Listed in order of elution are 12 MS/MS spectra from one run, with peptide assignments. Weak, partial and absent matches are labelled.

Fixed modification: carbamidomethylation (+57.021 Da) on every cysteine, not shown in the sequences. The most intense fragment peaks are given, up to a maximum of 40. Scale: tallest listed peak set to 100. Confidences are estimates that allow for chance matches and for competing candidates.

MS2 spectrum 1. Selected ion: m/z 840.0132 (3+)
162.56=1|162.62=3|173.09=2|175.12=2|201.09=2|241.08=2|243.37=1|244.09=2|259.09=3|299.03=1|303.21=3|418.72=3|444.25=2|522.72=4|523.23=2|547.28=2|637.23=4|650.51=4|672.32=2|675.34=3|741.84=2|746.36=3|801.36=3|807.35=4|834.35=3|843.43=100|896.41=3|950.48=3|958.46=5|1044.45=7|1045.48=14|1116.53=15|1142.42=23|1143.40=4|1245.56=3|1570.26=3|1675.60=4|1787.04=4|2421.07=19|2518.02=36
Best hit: MLRSDS(+79.97)EENMEASDPAQDEKR, 50% or MLRS(+79.97)DSEENMEASDPAQDEKR, 50%
Source protein: Amyloid-beta A4 precursor protein-binding family A member 1-like isoform X1 (LOC113080566, A0A6P6NHC0)
Observed mass: 2517.018 Da
Assignments, taking the likeliest candidate:
| m/z | ion |
|---|---|
| 843.43 | y7 |
| 2518.02 | precursor |
| 1142.42 | b9 |
| 1116.53 | y10 |
| 1045.48 | y9 |
| 1044.45 | b9-H3PO4 |
| 958.46 | y8 |
| 637.23 | b10++ |
| 1675.60 | b14 |
| 522.72 | b9-H3PO4++ |
| 807.35 | precursor-H3PO4+++ |
| 1245.56 | y11 |
| 675.34 | y5 |
| 259.09 | int(EE) |
| 303.21 | y2 |
| 834.35 | precursor-NH3+++ |
| 801.36 | b7-H3PO4 |
| 672.32 | b6-H3PO4 |
| 244.09 | int(EN) |
| 547.28 | y4 |
| 201.09 | int(EA) |
| 173.09 | int(EA-CO) |
| 175.12 | y1 |
| 241.08 | int(EE-H2O) |

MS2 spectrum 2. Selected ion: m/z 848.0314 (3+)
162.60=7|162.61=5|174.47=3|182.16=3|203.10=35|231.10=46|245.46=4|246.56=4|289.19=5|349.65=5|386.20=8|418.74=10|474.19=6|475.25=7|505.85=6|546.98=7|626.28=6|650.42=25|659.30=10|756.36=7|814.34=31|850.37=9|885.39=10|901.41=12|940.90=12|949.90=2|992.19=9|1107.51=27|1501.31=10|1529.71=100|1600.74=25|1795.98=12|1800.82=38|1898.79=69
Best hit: TEAGDGIEAAPATEGDATKS(+79.97)DGEAAK, 70% or TEAGDGIEAAPATEGDAT(+79.97)KSDGEAAK, 15% or TEAGDGIEAAPAT(+79.97)EGDATKSDGEAAK, 5%
Observed mass: 2541.072 Da
Assignments, taking the likeliest candidate:
| m/z | ion |
|---|---|
| 1529.71 | y16-H3PO4 |
| 1898.79 | y19 |
| 231.10 | b2 |
| 1800.82 | y19-H3PO4 |
| 203.10 | a2 |
| 814.34 | y16++ |
| 1107.51 | y24-H3PO4++ |
| 1600.74 | y17-H3PO4 |
| 940.90 | y19-H2O++ |
| 659.30 | y7-H3PO4 |
| 475.25 | y5 |
| 626.28 | b7-H2O |
| 474.19 | b5 |
| 289.19 | y3 |
| 949.90 | y19++ |

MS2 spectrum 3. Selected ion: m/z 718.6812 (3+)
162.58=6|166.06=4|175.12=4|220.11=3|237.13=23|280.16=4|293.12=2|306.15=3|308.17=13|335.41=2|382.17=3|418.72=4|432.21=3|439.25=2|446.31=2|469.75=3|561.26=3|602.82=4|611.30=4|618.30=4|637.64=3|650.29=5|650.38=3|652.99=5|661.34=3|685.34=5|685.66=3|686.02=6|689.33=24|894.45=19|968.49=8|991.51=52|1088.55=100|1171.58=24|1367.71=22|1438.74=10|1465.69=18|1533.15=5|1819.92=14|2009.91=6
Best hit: VHAYFAPVT(+79.97)PPPSVHGGGQR, 99%
Calculated mass: 2153.0208 Da
Precursor error: +0.5 ppm
Share of listed intensity explained: 76%
Observed mass: 2153.022 Da
Assignments:
| m/z | ion |
|---|---|
| 1088.55 | y11 |
| 991.51 | y10 |
| 689.33 | b6 |
| 237.13 | b2 |
| 1367.71 | y14-H3PO4 |
| 894.45 | y9 |
| 1465.69 | y14 |
| 1819.92 | y18-H3PO4 |
| 308.17 | b3 |
| 1438.74 | y15-H3PO4 |
| 968.49 | b9-H3PO4 |
| 686.02 | precursor-H3PO4+++ |
| 175.12 | y1 |
| 618.30 | b5 |
| 611.30 | y6 |
| 661.34 | a6 |
| 382.17 | int(AYF) |
| 306.15 | y6++ |

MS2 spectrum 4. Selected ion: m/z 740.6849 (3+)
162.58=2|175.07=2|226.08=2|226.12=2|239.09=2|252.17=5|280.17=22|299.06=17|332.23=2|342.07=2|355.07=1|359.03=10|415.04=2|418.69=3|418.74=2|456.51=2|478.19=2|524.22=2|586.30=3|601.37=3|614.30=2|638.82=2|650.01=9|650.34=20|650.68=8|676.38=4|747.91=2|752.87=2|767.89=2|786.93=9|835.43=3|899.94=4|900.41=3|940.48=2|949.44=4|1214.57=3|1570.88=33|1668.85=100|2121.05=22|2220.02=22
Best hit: SSS(+79.97)PLPTVQLHPQS(+79.97)PTAGKK, 75%
Observed mass: 2219.033 Da
Assignments:
| m/z | ion |
|---|---|
| 1668.85 | y15 |
| 1570.88 | y15-H3PO4 |
| 676.38 | int(PTVQLH) |
| 601.37 | y6 |
| 332.23 | y3 |
| 175.07 | b2 |
| 342.07 | b3 |
| 614.30 | b11++ |
| 226.12 | int(PQ) |

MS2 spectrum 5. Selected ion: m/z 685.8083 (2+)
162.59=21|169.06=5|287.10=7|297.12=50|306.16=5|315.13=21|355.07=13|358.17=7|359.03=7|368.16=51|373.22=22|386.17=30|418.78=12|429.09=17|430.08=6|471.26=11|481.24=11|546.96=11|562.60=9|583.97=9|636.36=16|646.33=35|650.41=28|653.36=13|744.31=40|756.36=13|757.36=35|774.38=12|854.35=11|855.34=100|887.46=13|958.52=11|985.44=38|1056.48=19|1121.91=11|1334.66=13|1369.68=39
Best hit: EGQAIQGFS(+79.97)PTR, 90%
Calculated mass: 1369.6027 Da
Precursor error: -0.5 ppm
Share of listed intensity explained: 62%
Source protein: Serine/threonine-protein phosphatase (LOC113049916, A0A6P6K949)
Observed mass: 1369.602 Da
Assignments:
| m/z | ion |
|---|---|
| 855.34 | y7-NH3 |
| 368.16 | b4-H2O |
| 297.12 | b3-H2O |
| 744.31 | y6 |
| 985.44 | y8 |
| 646.33 | y6-H3PO4 |
| 386.17 | b4 |
| 373.22 | y3 |
| 315.13 | b3 |
| 1056.48 | y9 |
| 887.46 | y8-H3PO4 |
| 774.38 | y7-H3PO4 |
| 854.35 | y7-H2O |
| 958.52 | y9-H3PO4 |
| 481.24 | b5-H2O |
| 358.17 | a4 |
| 169.06 | b2-H2O |

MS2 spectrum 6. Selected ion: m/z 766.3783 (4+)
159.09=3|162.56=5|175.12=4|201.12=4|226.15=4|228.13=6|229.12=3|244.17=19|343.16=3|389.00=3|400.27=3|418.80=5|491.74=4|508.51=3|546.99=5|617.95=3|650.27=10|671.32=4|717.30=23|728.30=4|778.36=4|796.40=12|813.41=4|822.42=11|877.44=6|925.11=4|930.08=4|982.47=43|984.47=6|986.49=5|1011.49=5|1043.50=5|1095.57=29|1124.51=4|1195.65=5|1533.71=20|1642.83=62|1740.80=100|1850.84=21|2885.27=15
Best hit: LVHPDYAWIVQPSSGAAYERPGTS(+79.97)PKR, 60% or LVHPDYAWIVQPSSGAAY(+79.97)ERPGTSPKR, 20% or LVHPDYAWIVQPSSGAAYERPGT(+79.97)SPKR, 10%
Source protein: Nuclear pore complex protein Nup160 isoform X1 (nup160, A0A6P6MFH8)
Observed mass: 3061.484 Da
Assignments, taking the likeliest candidate:
| m/z | ion |
|---|---|
| 1740.80 | y16 |
| 1642.83 | y16-H3PO4 |
| 982.47 | b8 |
| 1095.57 | b9 |
| 1850.84 | y17-H2O |
| 796.40 | b7 |
| 228.13 | int(VQ) |
| 984.47 | y18++ |
| 175.12 | y1 |
| 671.32 | y11++ |
| 491.74 | b8++ |
| 226.15 | int(PK) |
| 159.09 | imm(W) |
| 400.27 | y3 |

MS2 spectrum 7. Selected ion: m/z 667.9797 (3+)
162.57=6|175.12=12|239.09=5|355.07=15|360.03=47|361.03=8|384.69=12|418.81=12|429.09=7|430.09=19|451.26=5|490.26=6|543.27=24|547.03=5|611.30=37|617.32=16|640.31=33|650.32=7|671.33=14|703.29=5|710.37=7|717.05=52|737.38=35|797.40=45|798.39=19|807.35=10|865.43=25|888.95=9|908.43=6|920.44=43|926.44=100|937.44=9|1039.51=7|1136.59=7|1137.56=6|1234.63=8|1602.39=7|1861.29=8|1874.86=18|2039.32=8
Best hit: GAPYRGS(+79.97)PPIESVCLYR, 99%
Calculated mass: 2000.9179 Da
Precursor error: -0.3 ppm
Share of listed intensity explained: 42%
Source protein: Protein TANC2 isoform X1 (tanc2b, A0A6P6L3C3)
Observed mass: 2000.917 Da
Assignments:
| m/z | ion |
|---|---|
| 926.44 | y7 |
| 797.40 | y6 |
| 611.30 | y4 |
| 865.43 | b9-H3PO4 |
| 617.32 | y10++ |
| 671.33 | b7-H3PO4 |
| 175.12 | y1 |
| 384.69 | b8-H3PO4++ |
| 937.44 | y15++ |
| 710.37 | y5 |
| 1039.51 | y8 |
| 1136.59 | y9 |
| 908.43 | y7-H2O |
| 451.26 | y3 |

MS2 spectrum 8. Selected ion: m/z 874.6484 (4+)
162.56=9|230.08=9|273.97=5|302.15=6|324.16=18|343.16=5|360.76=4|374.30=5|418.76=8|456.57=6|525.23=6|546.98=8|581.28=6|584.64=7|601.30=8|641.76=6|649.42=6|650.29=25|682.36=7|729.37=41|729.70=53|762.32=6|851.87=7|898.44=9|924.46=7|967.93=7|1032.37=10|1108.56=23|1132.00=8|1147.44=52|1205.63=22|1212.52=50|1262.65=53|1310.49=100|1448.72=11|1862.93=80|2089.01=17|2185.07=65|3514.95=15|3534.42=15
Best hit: RGGWHS(+79.97)QEEYPPEAGFLPDGPPLSEHELQR, 90%
Calculated mass: 3494.5681 Da
Precursor error: -1.0 ppm
Share of listed intensity explained: 59%
Source protein: LOW QUALITY PROTEIN: regulating synaptic membrane exocytosis protein 2-like (LOC113059237, A0A6P6LIL7)
Observed mass: 3494.564 Da
Assignments:
| m/z | ion |
|---|---|
| 1310.49 | b10 |
| 1862.93 | y17 |
| 1262.65 | y11 |
| 1147.44 | b9 |
| 1212.52 | b10-H3PO4 |
| 729.37 | y20+++ |
| 1108.56 | y9 |
| 1205.63 | y10 |
| 324.16 | int(PPE) |
| 2089.01 | y19 |
| 898.44 | y7 |
| 682.36 | y5 |
| 525.23 | b9-H3PO4++ |

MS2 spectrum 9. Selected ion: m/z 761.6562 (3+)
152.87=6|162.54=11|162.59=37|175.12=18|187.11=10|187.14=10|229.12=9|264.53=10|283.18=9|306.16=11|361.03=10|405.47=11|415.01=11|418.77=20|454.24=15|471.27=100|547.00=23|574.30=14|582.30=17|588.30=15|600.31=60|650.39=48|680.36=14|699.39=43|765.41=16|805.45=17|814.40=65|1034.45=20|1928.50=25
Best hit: IT(+79.97)LEDDSDEEELDVEPAQR, 45% or ITLEDDS(+79.97)DEEELDVEPAQR, 45%
Observed mass: 2281.947 Da
Assignments, taking the likeliest candidate:
| m/z | ion |
|---|---|
| 471.27 | y4 |
| 814.40 | y7 |
| 600.31 | y5 |
| 175.12 | y1 |
| 582.30 | y5-H2O |
| 454.24 | y4-NH3 |
| 229.12 | int(LD) |

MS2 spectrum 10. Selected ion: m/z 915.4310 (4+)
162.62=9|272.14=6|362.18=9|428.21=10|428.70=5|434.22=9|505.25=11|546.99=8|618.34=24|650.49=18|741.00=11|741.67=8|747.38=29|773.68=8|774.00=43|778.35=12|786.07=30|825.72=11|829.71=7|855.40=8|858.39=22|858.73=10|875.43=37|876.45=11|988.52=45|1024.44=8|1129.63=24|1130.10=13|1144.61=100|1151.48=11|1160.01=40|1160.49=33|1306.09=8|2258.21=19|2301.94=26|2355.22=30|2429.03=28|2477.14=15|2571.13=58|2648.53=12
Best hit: RDTRPNDQRDGVS(+79.97)PEAGDASNPVGVLQELAMQR, 80% or RDTRPNDQRDGVSPEAGDAS(+79.97)NPVGVLQELAMQR, 10%
Source protein: Interferon-inducible double-stranded RNA-dependent protein kinase activator A homolog (LOC113053493, A0A6P6KPY5)
Observed mass: 3657.695 Da
Assignments, taking the likeliest candidate:
| m/z | ion |
|---|---|
| 1144.61 | y10 |
| 988.52 | y8 |
| 875.43 | y7 |
| 747.38 | y6 |
| 2301.94 | b21-NH3 |
| 618.34 | y5 |
| 505.25 | y4 |
| 1151.48 | b21-NH3++ |
| 428.21 | b7++ |
| 434.22 | y3 |
| 362.18 | b6-NH3++ |
| 855.40 | b7 |
| 272.14 | b2 |

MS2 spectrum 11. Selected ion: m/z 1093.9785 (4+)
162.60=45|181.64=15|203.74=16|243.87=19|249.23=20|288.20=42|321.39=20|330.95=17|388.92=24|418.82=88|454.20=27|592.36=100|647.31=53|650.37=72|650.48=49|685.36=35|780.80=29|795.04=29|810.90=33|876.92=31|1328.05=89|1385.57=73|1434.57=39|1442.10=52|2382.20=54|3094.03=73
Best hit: HKLNVPETMNEVLDMS(+79.97)DDEGEDAMTGETDKYLGPQDLR, 25% or HKLNVPETMNEVLDMSDDEGEDAMTGET(+79.97)DKYLGPQDLR, 15% or HKLNVPETMNEVLDMSDDEGEDAMT(+79.97)GETDKYLGPQDLR, 10% or HKLNVPETMNEVLDMSDDEGEDAMTGETDKY(+79.97)LGPQDLR, 10%
Observed mass: 4371.885 Da
Assignments, taking the likeliest candidate:
| m/z | ion |
|---|---|
| 592.36 | b5 |
| 1328.05 | y24-H3PO4++ |
| 1385.57 | y25-H3PO4++ |
| 647.31 | b11++ |
| 1442.10 | y26-H3PO4++ |
| 288.20 | y2 |
| 1434.57 | y25++ |
| 685.36 | y6 |
| 810.90 | b14++ |

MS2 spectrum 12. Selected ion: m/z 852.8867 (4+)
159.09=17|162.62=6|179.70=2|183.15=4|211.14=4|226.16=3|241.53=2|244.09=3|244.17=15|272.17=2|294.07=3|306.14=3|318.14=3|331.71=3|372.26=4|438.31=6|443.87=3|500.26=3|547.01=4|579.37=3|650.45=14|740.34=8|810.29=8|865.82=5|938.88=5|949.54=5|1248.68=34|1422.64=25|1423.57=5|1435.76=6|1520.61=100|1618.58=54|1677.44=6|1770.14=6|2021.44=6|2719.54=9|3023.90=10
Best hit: KVPIPEGLDLDAWINEPPS(+79.97)ESES(+79.97)EDEKPK, 30% or KVPIPEGLDLDAWINEPPS(+79.97)ES(+79.97)ESEDEKPK, 30% or KVPIPEGLDLDAWINEPPSES(+79.97)ES(+79.97)EDEKPK, 25%
Observed mass: 3407.518 Da
Assignments, taking the likeliest candidate:
| m/z | ion |
|---|---|
| 1520.61 | y13-H3PO4 |
| 1618.58 | y13 |
| 1248.68 | b12 |
| 159.09 | imm(W) |
| 244.17 | y2 |
| 438.31 | b4 |
| 1423.57 | y12-H3PO4 |
| 938.88 | y16-H3PO4++ |
| 865.82 | y14-NH3++ |
| 949.54 | b9 |
| 372.26 | y3 |
| 211.14 | b2-NH3 |
| 226.16 | y2-H2O |
| 244.09 | int(NE) |

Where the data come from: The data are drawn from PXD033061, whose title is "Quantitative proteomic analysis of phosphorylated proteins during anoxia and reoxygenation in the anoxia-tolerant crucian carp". This one is from Carassius carassius. Sample conditions: material: brain; extract: phosphopeptides (TiO2 enrichment). Proteolysis: trypsin. Instrument of acquisition: Q Exactive.